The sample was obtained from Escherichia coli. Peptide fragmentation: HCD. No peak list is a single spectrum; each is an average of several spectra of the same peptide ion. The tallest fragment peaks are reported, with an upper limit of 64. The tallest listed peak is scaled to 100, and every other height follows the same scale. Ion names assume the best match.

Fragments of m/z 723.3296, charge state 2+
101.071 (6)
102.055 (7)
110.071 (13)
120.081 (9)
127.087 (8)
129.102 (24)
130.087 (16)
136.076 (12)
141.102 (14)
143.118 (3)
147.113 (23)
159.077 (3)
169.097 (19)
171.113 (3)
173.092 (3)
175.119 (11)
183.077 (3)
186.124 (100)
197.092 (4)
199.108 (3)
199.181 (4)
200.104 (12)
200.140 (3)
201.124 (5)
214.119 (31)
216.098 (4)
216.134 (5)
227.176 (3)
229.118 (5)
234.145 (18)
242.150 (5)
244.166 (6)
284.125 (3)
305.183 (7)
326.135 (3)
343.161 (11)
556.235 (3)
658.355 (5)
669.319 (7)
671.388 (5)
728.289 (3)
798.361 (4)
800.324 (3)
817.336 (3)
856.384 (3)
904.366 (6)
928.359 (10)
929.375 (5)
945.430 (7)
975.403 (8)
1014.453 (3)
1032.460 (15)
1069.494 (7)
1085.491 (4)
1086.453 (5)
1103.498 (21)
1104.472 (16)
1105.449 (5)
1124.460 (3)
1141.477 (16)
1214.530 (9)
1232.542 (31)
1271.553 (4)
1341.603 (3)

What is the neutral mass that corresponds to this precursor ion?
A neutral mass of 1444.645 Da follows from (m/z − 1.00728) × 2.

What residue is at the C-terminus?
K, lysine.

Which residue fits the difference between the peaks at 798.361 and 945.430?
A residue mass of 147.068, that of phenylalanine (F), matches the observed gap of 147.069.

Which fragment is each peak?
147.113 = y1; 234.145 = y2; 305.183 = y3; 798.361 = y7; 945.430 = y8; 1032.460 = y9; 1103.498 = y10; 1232.542 = y11; 214.119 = b2; 343.161 = b3; 1141.477 = b10; 129.102 = y1-H2O; 130.087 = y1-NH3; 216.134 = y2-H2O; 1014.453 = y9-H2O; 1085.491 = y10-H2O; 1214.530 = y11-H2O; 197.092 = b2-NH3; 326.135 = b3-NH3; 1124.460 = b10-NH3; 186.124 = a2; 159.077 = internal-AS; 201.124 = internal-VE-CO; 229.118 = internal-VE; 102.055 = immonium E; 120.081 = immonium F

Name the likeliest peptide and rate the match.
NVEASFELNDASK, carrying a sodium ion in place of a proton (+21.982 Da) at an undetermined site - 0.99

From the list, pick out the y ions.
y1, y2, y3, y7, y8, y9, y10 and y11.

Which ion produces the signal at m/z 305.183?
m/z 305.183: y3, the last 3 residues (ASK), charge 1+.

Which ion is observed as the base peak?
m/z 186.124 = a2; the first 2 residues (NV), charge 1+, minus CO.